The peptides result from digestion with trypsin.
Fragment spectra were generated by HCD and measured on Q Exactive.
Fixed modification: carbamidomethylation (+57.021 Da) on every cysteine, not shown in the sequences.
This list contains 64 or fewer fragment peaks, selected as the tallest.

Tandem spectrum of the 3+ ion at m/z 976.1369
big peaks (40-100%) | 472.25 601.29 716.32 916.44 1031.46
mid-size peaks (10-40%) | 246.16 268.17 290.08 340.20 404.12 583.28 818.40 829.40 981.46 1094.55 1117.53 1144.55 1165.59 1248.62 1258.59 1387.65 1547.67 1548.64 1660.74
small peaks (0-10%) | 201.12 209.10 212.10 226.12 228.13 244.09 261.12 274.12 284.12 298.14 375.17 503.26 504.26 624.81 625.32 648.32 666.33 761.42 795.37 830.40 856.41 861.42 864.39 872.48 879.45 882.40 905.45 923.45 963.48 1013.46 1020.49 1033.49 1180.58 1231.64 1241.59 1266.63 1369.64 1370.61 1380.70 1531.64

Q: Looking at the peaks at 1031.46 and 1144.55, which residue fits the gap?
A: The residue mass of leucine or isoleucine (L/I) is 113.08, which matches the gap of 113.09.

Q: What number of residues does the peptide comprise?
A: Residue count: 25.

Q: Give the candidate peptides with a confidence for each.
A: YPNKYESVIATLCENLDSLDEPEAR (prob. 99%)

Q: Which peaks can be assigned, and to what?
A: internal SL = 201.12, internal PN = 212.10, internal NL = 228.13, internal EN = 244.09, y2+ = 246.16, b2+ = 261.12, internal LC = 274.12, internal CE = 290.08, internal PEA = 298.14, internal PNK = 340.20, b3+ = 375.17, internal CEN = 404.12, y4+ = 472.25, b4+ = 503.26, y5-H2O+ = 583.28, y5+ = 601.29, b11-H2O++ = 624.81, b11-NH3++ = 625.32, b5-H2O+ = 648.32, b5+ = 666.33, y6+ = 716.32, b6+ = 795.37, y7+ = 829.40, b7-H2O+ = 864.39, b7+ = 882.40, y8+ = 916.44, b8-H2O+ = 963.48, b8+ = 981.46, y9-H2O+ = 1013.46, y9+ = 1031.46, b9+ = 1094.55, y10+ = 1144.55, b10+ = 1165.59, b11-H2O+ = 1248.62, y11+ = 1258.59, b11+ = 1266.63, y12-H2O+ = 1369.64, y12-NH3+ = 1370.61, y12+ = 1387.65, y13+ = 1547.67, y14+ = 1660.74

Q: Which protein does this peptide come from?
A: AP-1 complex subunit beta-1 (AP1B1, Q10567), residues 421 to 445.